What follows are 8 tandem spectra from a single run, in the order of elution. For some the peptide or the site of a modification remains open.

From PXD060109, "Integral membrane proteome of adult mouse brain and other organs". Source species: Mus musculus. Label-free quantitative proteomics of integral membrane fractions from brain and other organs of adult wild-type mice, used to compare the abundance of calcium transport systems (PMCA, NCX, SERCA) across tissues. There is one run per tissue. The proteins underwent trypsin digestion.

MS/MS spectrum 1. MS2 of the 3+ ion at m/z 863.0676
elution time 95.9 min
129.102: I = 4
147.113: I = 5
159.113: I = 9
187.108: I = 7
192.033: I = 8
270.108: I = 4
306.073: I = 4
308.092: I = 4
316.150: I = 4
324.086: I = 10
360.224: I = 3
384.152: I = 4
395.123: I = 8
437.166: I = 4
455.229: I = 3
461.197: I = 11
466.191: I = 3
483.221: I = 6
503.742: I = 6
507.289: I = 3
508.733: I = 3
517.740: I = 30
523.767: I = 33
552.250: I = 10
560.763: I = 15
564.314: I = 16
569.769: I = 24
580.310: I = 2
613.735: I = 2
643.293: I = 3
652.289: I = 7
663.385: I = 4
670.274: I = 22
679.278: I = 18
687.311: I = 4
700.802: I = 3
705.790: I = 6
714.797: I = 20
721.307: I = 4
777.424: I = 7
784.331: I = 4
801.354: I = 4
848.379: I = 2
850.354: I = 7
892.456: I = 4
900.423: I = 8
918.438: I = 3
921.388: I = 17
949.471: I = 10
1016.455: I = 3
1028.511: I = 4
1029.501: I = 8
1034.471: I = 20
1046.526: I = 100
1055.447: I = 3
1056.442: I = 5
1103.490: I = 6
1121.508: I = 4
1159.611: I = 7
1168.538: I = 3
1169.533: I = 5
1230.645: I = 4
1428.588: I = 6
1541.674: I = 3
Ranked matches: no confident match

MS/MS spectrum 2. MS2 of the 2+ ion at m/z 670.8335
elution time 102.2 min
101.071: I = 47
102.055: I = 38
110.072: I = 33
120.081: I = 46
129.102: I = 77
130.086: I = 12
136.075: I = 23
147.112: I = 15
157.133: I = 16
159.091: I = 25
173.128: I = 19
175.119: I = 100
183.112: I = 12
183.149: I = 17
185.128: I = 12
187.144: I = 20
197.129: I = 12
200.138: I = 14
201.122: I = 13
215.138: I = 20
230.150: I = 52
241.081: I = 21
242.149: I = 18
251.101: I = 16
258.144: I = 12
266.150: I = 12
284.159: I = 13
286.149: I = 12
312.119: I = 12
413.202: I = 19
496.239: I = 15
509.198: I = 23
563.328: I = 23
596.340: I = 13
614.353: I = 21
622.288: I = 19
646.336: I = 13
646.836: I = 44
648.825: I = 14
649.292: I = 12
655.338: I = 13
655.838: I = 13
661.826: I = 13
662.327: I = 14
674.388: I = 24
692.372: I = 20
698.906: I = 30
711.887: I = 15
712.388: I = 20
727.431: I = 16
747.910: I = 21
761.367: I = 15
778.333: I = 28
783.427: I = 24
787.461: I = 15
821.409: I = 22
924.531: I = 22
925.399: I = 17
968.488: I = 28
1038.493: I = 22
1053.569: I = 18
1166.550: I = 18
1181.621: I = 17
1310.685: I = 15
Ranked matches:
1. S(fo)TRFEEFLQR, tentative, 45%
2. ST(fo)RFEEFLQR, speculative, 25%
3. (fo)-STRFEEFLQR, speculative, 15%
Marked peaks for the leading candidate: 101.071 -> Q immonium | 102.055 -> E immonium | 120.081 -> F immonium | 175.119 -> y1 | 286.149 -> y2-17 | 563.328 -> y4 | 649.292 -> b5 | 661.826 -> precursor-18(2+) | 662.327 -> precursor-17(2+) | 692.372 -> y5 | 778.333 -> b6 | 821.409 -> y6 | 925.399 -> b7 | 968.488 -> y7 | 1038.493 -> b8 | 1166.550 -> b9

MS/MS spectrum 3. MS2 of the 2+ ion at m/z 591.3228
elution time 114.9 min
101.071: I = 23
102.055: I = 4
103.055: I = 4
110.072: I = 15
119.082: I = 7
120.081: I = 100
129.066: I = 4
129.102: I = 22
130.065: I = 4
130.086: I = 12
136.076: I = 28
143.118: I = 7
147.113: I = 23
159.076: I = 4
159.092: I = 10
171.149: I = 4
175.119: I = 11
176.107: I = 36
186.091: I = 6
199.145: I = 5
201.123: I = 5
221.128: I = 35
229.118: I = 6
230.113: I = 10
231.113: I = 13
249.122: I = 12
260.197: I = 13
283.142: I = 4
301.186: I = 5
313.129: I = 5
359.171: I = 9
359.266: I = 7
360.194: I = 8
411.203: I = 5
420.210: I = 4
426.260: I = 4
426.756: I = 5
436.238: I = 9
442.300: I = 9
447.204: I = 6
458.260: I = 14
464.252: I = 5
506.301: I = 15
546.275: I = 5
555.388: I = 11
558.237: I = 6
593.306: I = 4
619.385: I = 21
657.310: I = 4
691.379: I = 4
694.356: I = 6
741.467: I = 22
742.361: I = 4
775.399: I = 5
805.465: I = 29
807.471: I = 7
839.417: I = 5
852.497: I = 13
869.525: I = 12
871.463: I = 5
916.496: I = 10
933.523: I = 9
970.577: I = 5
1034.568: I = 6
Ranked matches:
1. FTQWLM(ox)VLK, firm, 99%
Mods: oxidation on M6; Order not fixed by the main ion series: none
Marked peaks: 101.071 -> Q immonium | 120.081 -> F immonium | 129.102 -> y1-18 | 130.086 -> y1-17 | 147.113 -> y1 | 159.092 -> W immonium | 221.128 -> a2 | 230.113 -> internal TQ | 231.113 -> b2-18 | 249.122 -> b2 | 260.197 -> y2 | 359.171 -> b3-18 | 359.266 -> y3 | 360.194 -> internal LM(ox)V | 442.300 -> y4-64 | 447.204 -> internal WLM(ox) | 506.301 -> y4 | 546.275 -> internal WLM(ox)V | 555.388 -> y5-64 | 619.385 -> y5 | 741.467 -> y6-64 | 805.465 -> y6 | 869.525 -> y7-64 | 916.496 -> y7-17 | 933.523 -> y7 | 970.577 -> y8-64 | 1034.568 -> y8

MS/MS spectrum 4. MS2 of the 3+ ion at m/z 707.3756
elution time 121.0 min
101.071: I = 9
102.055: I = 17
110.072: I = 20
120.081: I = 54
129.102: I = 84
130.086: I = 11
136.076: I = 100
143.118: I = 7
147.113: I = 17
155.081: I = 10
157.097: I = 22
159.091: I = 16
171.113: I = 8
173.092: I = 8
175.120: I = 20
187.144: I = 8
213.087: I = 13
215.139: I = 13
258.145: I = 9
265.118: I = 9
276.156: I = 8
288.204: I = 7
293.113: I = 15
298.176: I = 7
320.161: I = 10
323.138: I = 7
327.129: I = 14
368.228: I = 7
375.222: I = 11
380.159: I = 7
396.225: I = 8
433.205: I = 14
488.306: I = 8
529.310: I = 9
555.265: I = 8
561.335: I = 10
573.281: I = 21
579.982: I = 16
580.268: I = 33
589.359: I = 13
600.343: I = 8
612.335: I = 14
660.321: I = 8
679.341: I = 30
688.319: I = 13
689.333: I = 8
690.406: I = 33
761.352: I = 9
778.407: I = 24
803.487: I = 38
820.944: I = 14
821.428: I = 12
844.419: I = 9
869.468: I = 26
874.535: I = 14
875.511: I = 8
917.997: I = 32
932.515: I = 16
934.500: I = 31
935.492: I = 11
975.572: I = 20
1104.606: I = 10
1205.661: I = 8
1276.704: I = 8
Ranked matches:
1. GVYEKVGE(-h2o)ATETALTTLVEK, tentative, 40%
2. GVYE(-h2o)KVGEATETALTTLVEK, tentative, 40%
Marked peaks for the leading candidate: 102.055 -> E immonium | 129.102 -> a2 | 130.086 -> y1-17 | 136.076 -> Y immonium | 147.113 -> y1 | 155.081 -> internal AT-18 | 157.097 -> b2 | 173.092 -> internal AT | 187.144 -> internal LT-28 | 215.139 -> internal LT | 258.145 -> y2-18 | 265.118 -> internal YE-28 | 276.156 -> y2 | 293.113 -> internal YE | 320.161 -> b3 | 375.222 -> y3 | 396.225 -> internal KVGE(-h2o) | 488.306 -> y4 | 573.281 -> b11(2+) | 589.359 -> y5 | 690.406 -> y6 | 803.487 -> y7 | 844.419 -> b8 | 874.535 -> y8 | 975.572 -> y9 | 1104.606 -> y10 | 1205.661 -> y11 | 1276.704 -> y12

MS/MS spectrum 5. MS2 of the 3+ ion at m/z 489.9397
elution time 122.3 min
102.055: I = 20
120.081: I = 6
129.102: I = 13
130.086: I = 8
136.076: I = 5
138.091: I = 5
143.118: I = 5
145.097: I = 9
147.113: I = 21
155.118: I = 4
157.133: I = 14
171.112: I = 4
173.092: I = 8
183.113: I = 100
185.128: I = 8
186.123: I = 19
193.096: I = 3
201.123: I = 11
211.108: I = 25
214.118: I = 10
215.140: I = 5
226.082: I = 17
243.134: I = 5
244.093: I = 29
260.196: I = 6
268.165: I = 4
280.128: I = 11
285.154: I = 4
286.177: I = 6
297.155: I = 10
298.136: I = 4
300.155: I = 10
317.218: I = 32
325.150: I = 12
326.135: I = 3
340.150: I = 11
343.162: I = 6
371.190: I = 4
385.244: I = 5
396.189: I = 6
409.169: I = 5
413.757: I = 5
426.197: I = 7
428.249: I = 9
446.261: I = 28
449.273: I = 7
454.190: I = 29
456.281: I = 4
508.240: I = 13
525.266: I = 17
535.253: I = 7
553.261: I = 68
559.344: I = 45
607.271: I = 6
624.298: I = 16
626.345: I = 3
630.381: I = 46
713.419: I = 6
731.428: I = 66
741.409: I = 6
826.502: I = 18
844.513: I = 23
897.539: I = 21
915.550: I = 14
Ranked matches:
1. E(-h2o)VENVAITALEGLK, fair, 75%
2. EVE(-h2o)NVAITALEGLK, speculative, 15%
Marked peaks for the leading candidate: 102.055 -> E immonium | 129.102 -> y1-18 | 130.086 -> y1-17 | 143.118 -> internal VA-28 | 145.097 -> internal TA-28 | 147.113 -> y1 | 157.133 -> internal AI-28 | 171.112 -> internal VA | 173.092 -> internal TA | 183.113 -> a2 | 185.128 -> internal AI | 186.123 -> internal NV-28 | 193.096 -> b2-18 | 211.108 -> b2 | 214.118 -> internal NV | 215.140 -> internal IT | 226.082 -> internal EN-18 | 243.134 -> internal LE | 244.093 -> internal EN | 260.196 -> y2 | 268.165 -> internal AIT-18 | 285.154 -> internal NVA | 286.177 -> internal AIT | 300.155 -> internal LEG | 317.218 -> y3 | 325.150 -> internal VEN-18 | 340.150 -> b3 | 343.162 -> internal VEN | 371.190 -> internal ALEG | 385.244 -> internal VAIT | 413.757 -> y8-18(2+) | 426.197 -> a4 | 428.249 -> y4-18 | 446.261 -> y4 | 449.273 -> y9-18(2+) | 454.190 -> b4 | 525.266 -> a5 | 535.253 -> b5-18 | 553.261 -> b5 | 559.344 -> y5 | 607.271 -> b6-17 | 624.298 -> b6 | 630.381 -> y6 | 713.419 -> y7-18 | 731.428 -> y7 | 826.502 -> y8-18 | 844.513 -> y8 | 897.539 -> y9-18 | 915.550 -> y9

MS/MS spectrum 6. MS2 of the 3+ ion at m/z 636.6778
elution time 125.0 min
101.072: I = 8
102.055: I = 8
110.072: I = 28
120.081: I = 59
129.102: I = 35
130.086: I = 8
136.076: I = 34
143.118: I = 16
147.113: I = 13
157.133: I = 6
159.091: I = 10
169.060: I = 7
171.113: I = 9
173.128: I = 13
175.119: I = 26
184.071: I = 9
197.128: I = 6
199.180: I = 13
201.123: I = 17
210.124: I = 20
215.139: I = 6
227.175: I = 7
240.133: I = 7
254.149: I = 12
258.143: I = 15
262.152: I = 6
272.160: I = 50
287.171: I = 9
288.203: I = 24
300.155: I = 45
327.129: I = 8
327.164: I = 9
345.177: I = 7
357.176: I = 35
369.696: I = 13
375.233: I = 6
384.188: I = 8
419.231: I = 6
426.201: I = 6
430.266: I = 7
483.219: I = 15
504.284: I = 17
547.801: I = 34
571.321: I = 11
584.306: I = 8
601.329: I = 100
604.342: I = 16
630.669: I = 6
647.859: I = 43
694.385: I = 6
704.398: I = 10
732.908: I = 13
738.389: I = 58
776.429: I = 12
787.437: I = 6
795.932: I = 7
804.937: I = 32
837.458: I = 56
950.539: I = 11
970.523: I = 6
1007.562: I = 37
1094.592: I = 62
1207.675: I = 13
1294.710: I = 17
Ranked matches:
1. (fo)-TGIGSGLSLSGIVHPELSR, good, 85%
Mods: formylation on the N-terminus; Order not fixed by the main ion series: T1-I3, P15-E16
Marked peaks: 102.055 -> a1 | 110.072 -> H immonium | 143.118 -> internal GI-28 | 169.060 -> b2-18 | 171.113 -> internal GI | 173.128 -> internal LS-28 | 175.119 -> y1 | 201.123 -> internal LS | 240.133 -> internal IGS-18 | 258.143 -> internal IGS | 262.152 -> y2 | 272.160 -> a3 | 300.155 -> b3 | 345.177 -> internal SGLS | 357.176 -> b4 | 369.696 -> y6(2+) | 375.233 -> y3 | 419.231 -> y7(2+) | 426.201 -> b5-18 | 483.219 -> b6-18 | 547.801 -> y10(2+) | 584.306 -> y5-17 | 601.329 -> y5 | 604.342 -> y11(2+) | 630.669 -> precursor-18(3+) | 647.859 -> y12(2+) | 704.398 -> y13(2+) | 732.908 -> y14(2+) | 738.389 -> y6 | 776.429 -> y15(2+) | 795.932 -> y16-18(2+) | 804.937 -> y16(2+) | 837.458 -> y7 | 950.539 -> y8 | 1007.562 -> y9 | 1094.592 -> y10 | 1207.675 -> y11 | 1294.710 -> y12

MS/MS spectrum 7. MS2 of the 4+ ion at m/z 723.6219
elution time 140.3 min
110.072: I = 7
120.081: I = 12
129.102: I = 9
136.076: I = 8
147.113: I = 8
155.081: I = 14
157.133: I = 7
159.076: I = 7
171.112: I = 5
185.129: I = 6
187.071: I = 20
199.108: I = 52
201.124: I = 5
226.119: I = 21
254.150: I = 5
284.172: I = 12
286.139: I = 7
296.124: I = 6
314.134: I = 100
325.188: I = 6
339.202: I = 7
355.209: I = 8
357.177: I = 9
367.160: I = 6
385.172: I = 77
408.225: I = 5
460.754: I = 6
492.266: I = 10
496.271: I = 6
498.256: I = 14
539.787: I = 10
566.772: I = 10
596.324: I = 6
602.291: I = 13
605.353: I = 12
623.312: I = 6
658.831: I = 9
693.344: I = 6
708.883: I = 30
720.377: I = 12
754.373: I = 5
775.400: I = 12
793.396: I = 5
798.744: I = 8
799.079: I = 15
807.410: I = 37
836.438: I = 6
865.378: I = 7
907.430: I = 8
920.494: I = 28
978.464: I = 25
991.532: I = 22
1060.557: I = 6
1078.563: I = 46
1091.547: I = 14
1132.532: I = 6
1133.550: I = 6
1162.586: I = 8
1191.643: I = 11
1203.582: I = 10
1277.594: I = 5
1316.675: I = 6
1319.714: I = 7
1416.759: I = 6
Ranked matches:
1. (fo)-VADALANAAGHLDDLPGALSALSDLHAHK, good, 90%
Mods: formylation on the N-terminus; Order not fixed by the main ion series: V1-A2, A6-A8, A9-L15, G17-A18
Marked peaks: 110.072 -> H immonium | 129.102 -> y1-18 | 147.113 -> y1 | 155.081 -> internal PG | 157.133 -> internal AL-28 | 159.076 -> internal SA | 171.112 -> a2 | 185.129 -> internal AL | 187.071 -> internal AD | 199.108 -> b2 | 201.124 -> internal LS | 226.119 -> internal PGA | 284.172 -> y2 | 286.139 -> a3 | 296.124 -> b3-18 | 314.134 -> b3 | 339.202 -> internal LPGA | 355.209 -> y3 | 357.177 -> a4 | 367.160 -> b4-18 | 385.172 -> b4 | 460.754 -> y8(2+) | 492.266 -> y4 | 496.271 -> y9(2+) | 498.256 -> b5 | 539.787 -> y10(2+) | 596.324 -> y11(2+) | 605.353 -> y5 | 708.883 -> y14(2+) | 720.377 -> y6 | 754.373 -> b8 | 798.744 -> y24(3+) | 799.079 -> y24(3+)+i | 807.410 -> y7 | 836.438 -> y25(3+) | 920.494 -> y8 | 991.532 -> y9 | 1060.557 -> y10-18 | 1078.563 -> y10 | 1191.643 -> y11 | 1319.714 -> y13 | 1416.759 -> y14

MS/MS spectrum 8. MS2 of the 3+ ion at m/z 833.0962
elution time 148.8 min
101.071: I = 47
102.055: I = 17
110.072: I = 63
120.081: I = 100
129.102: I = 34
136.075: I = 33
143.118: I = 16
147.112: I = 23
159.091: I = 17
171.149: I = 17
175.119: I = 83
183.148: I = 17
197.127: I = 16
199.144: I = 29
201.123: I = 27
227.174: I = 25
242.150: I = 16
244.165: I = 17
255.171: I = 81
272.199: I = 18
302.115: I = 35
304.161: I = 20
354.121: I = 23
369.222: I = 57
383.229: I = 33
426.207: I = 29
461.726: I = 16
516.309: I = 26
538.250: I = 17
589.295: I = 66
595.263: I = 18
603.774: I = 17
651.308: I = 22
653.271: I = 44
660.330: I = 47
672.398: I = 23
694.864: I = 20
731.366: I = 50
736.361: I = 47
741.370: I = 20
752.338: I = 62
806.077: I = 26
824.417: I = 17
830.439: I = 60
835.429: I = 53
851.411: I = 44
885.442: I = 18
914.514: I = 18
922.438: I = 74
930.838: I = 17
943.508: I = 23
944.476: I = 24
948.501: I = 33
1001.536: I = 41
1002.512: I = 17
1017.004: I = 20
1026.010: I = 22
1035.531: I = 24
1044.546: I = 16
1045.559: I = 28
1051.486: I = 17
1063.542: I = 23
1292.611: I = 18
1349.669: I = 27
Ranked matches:
1. (fo)-GHMLADVVAIIGTQDIVFGEIDR, fair, 75%
Marked peaks: 101.071 -> Q immonium | 102.055 -> E immonium | 110.072 -> H immonium | 120.081 -> F immonium | 171.149 -> internal VV-28 | 175.119 -> y1 | 199.144 -> internal VV | 227.174 -> internal II | 354.121 -> b3 | 426.207 -> b8(2+) | 461.726 -> b9(2+) | 538.250 -> b5 | 589.295 -> y5 | 653.271 -> b6 | 736.361 -> y6 | 752.338 -> b7 | 835.429 -> y7 | 851.411 -> b8 | 922.438 -> b9 | 1035.531 -> b10 | 1063.542 -> y9 | 1349.669 -> y12